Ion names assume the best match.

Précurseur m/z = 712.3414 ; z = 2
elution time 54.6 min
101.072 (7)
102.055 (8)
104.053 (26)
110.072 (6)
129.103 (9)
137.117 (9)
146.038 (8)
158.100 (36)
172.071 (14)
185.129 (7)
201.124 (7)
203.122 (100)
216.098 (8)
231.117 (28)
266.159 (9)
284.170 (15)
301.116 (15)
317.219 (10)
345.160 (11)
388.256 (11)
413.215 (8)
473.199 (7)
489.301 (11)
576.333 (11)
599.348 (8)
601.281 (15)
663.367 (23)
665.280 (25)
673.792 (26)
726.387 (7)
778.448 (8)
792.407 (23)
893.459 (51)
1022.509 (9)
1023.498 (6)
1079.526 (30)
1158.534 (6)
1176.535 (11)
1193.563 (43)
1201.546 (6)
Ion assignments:
y3 +GLK: 317.219
y4 +A: 388.256
y5 +T: 489.301
y6 +S: 576.333
y7 +S: 663.367
y8 +E: 792.407
y9 +T: 893.459
y10 +E: 1022.509
y11 +G: 1079.526
y12 +N: 1193.563
b2 +MV: 231.117
b3 +N: 345.160
y1-H2O: 129.103
y12-NH3: 1176.535
a2: 203.122
int NG: 172.071
int NGE: 301.116
imm(E): 102.055
imm(M): 104.053
Peptide call: MVNGETESSTAGLK
How sure: firm
Not ruled out: none
Mods: none
Molecular formula: C57H98N16O24S
Cleavages seen: 10 of 13
Taxon: Homo sapiens
Stretches of unproven order: M1-V2, G12-K14

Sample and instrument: The sample was prepared from Homo sapiens. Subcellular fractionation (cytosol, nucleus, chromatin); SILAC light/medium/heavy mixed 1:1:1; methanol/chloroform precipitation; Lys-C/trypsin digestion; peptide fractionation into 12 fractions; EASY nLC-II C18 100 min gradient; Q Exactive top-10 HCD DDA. Conditions of this sample: material: cultured cells; method: SILAC triplex (light, medium, heavy), Q Exactive HCD DDA; mixed cell types: embryonic stem cells, embryonic stem cell-derived MSC, bone marrow-derived MSC; extract: nuclear protein fraction; fraction: 2. Fragmented by HCD.